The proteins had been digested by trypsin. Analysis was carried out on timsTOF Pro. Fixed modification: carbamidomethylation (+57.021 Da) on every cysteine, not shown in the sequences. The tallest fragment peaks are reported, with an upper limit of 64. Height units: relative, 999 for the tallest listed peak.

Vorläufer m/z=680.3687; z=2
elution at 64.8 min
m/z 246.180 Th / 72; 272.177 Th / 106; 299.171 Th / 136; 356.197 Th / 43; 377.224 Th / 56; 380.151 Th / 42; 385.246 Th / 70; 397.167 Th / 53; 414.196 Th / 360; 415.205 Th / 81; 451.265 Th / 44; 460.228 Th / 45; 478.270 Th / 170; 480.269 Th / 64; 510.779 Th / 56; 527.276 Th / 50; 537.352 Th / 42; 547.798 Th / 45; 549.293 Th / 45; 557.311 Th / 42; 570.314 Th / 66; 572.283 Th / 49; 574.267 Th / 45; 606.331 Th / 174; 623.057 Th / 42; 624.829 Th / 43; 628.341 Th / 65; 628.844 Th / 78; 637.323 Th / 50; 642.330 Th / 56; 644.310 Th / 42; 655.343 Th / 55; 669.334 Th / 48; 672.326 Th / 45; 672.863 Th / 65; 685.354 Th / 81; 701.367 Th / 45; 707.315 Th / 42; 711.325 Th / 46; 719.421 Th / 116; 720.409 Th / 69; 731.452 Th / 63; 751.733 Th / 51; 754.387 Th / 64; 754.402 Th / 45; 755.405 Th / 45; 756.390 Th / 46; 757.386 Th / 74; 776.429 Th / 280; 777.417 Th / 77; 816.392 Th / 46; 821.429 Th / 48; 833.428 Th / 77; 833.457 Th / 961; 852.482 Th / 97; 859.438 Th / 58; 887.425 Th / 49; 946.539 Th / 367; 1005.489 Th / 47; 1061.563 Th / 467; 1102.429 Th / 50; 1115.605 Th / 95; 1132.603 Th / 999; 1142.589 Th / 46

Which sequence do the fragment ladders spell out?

The precursor m/z of 680.3687 at charge 2+ translates to a neutral mass of 1358.723 Da.

y ladder, starting at 19.018 for water plus a proton, read from the C-terminus:
y2 246.180: +227.162 = tentatively K + V, order unknown
y3 377.224: +131.044 = M
y4 478.270: +101.046 = T
y5 606.331: +128.061 = Q
y6 719.421: +113.090 = L/I
y7 776.429: +57.008 = G
y8 833.457: +57.028 = G
y9 946.539: +113.082 = L/I
y10 1061.563: +115.024 = D
y11 1132.603: +71.040 = A
Last y ion to MH+: 227.13 = tentatively A + R, or L/I + N, or Q + V, order unknown

For the b series, read from the N-terminus and start from a proton (1.007):
b ion 299.171: +298.164 = a stretch of undetermined residues
b ion 414.196: +115.025 = D
b ion 527.276: +113.080 = L/I
b ion 754.402: +227.126 = tentatively A + R, or L/I + N, or Q + V, order unknown

These singly charged ions give only part of the sequence: {227.13}ADLGGLQTM{227.162}. L stands for leucine or isoleucine, which have the same mass.

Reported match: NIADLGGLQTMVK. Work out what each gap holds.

227.13: NI, 227.127 by calculation
227.162: VK, 227.163 by calculation
Peptide mass: 1358.723 Da (calculated).

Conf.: secure, 99%
Fragment matches: 246.180 -> y(2), 299.171 -> b(3), 377.224 -> y(3), 397.167 -> b(4)-NH3, 414.196 -> b(4), 478.270 -> y(4), 527.276 -> b(5), 606.331 -> y(5), 719.421 -> y(6), 754.402 -> b(8), 776.429 -> y(7), 833.457 -> y(8), 946.539 -> y(9), 1061.563 -> y(10), 1132.603 -> y(11)